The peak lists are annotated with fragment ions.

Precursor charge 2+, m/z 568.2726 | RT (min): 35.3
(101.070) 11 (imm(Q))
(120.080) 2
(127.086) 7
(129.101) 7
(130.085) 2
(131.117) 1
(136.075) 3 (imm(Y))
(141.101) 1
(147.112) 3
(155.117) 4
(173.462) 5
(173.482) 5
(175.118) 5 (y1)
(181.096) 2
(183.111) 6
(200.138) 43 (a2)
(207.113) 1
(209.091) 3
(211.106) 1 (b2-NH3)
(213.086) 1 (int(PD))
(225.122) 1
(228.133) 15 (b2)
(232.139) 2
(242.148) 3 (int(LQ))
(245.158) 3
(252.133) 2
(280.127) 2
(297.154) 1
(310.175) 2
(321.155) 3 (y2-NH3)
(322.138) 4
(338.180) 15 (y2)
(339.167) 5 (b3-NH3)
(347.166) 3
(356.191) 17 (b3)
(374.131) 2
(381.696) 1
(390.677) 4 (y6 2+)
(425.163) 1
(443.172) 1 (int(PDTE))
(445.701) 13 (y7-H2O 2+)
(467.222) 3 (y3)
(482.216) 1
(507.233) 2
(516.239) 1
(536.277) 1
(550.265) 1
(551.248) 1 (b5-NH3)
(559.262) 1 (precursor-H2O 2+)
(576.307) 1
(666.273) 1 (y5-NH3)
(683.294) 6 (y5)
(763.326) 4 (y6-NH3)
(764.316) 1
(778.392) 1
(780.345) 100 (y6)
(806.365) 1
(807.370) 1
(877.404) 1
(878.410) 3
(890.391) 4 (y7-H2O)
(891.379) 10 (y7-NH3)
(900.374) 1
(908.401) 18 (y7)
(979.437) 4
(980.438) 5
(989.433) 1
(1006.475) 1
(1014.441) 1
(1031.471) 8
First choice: NLQPDTEYR (prob. 99%)
Mods: none | Molecular formula: C48H74N14O18 | Theoretical neutral mass: 1134.5306 Da | Mass error: +0.1 ppm | Share of listed intensity explained: 72% | Observed mass: 1134.531 Da | Order not fixed by the main ion series: N1-L2, D5-T6

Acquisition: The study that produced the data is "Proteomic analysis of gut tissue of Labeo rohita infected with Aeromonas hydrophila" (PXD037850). The sample comes from Labeo rohita. Sample conditions: material: intestine tissue; treatment: vehicle (PBS injection); time: 48 hours post infection. Enzyme used for proteolysis: trypsin. The measurements used Orbitrap Fusion as the mass spectrometer and HCD for fragmentation.